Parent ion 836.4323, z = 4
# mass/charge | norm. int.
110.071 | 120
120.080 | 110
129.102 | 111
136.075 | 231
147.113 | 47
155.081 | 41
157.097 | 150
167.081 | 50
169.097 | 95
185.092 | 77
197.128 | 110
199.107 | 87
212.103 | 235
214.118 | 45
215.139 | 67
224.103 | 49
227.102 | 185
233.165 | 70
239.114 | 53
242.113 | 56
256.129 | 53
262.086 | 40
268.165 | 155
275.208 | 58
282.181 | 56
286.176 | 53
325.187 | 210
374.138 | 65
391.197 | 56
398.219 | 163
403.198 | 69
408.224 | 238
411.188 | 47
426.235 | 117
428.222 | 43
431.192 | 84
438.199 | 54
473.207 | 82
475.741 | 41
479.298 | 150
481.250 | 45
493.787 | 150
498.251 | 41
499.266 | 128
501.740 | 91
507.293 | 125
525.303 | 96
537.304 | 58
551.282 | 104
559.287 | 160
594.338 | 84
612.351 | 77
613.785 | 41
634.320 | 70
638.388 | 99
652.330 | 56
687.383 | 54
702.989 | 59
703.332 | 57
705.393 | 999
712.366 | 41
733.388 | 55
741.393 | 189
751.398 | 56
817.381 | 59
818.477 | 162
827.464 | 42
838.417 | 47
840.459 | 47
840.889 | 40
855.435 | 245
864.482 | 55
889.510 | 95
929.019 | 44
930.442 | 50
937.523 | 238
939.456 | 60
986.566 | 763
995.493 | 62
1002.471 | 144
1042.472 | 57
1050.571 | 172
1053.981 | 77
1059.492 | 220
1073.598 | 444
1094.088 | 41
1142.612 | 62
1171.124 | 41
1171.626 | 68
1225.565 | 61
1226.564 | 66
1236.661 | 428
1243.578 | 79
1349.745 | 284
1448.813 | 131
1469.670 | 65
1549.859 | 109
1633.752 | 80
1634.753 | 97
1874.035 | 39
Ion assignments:
m/z 110.071: H immonium
m/z 120.080: F immonium
m/z 129.102: y1-H2O+
m/z 136.075: Y immonium
m/z 147.113: y1+
m/z 155.081: GP internal
m/z 157.097: PS-CO internal
m/z 167.081: PS-H2O internal
m/z 169.097: PA internal
m/z 185.092: PS internal
m/z 197.128: TL-H2O internal
m/z 199.107: PE-CO internal
m/z 212.103: PN internal
m/z 215.139: TL internal
m/z 224.103: GPS-H2O internal
m/z 227.102: PE internal
m/z 233.165: a2+
m/z 239.114: HT internal
m/z 242.113: GPS internal
m/z 256.129: SPA internal
m/z 262.086: NM[Oxidation] internal
m/z 275.208: y2+
m/z 282.181: PAL internal
m/z 325.187: PNL internal
m/z 398.219: b3+
m/z 411.188: PSPE internal
m/z 426.235: PNLT internal
m/z 428.222: b7++
m/z 431.192: PEGF internal
m/z 438.199: PEPN internal
m/z 479.298: y4+
m/z 493.787: y9++
m/z 499.266: b4+
m/z 501.740: b8++
m/z 525.303: PNLTV internal
m/z 537.304: y10++
m/z 551.282: PEPNL internal
m/z 559.287: PEGFK internal
m/z 594.338: b5-H2O+
m/z 612.351: b5+
m/z 638.388: PNLTVL internal
m/z 652.330: PEPNLT internal
m/z 687.383: y6-H2O+
m/z 705.393: y6+
m/z 741.393: b6+
m/z 818.477: y7+
m/z 840.889: b15++
m/z 855.435: b7+
m/z 889.510: y8+
m/z 929.019: y17-NH3++
m/z 937.523: y17++
m/z 986.566: y9+
m/z 995.493: b9-CH4SO+
m/z 1002.471: b8+
m/z 1042.472: b9-NH3+
m/z 1050.571: y19++
m/z 1059.492: b9+
m/z 1073.598: y10+
m/z 1094.088: y20++
m/z 1142.612: y21++
m/z 1171.124: y22++
m/z 1171.626: y22++ 13C
m/z 1225.565: b11-H2O+
m/z 1226.564: b11-H2O+ 13C
m/z 1236.661: y11+
m/z 1243.578: b11+
m/z 1349.745: y12+
m/z 1448.813: y13+
m/z 1469.670: b13+
m/z 1549.859: y14+
m/z 1874.035: y17+
Suggested sequence: FLHTLENM[Oxidation]GPSPEPNLTVLYSPALPEGFKK (0.99)
Modifications: oxidation on M8
Elemental formula: C154H236N36O45S
Calculated mass: 3341.7006 Da
Bond coverage: 23 of 29
Observed mass: 3341.700 Da
Residues the ladder does not order: F1-H3, P12-E13, P14-N15, P25-E26, G27-F28

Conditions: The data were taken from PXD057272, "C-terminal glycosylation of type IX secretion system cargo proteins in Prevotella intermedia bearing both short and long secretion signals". This sample is of Prevotella intermedia ATCC 25611 = DSM 20706 origin. Sample conditions: strain: ATCC 25611; medium: brain-heart infusion and tryptic soy broth with hemin, vitamin K and cysteine; time: 24 h growth. Proteolysis: trypsin. MS instrument: Orbitrap Fusion Lumos.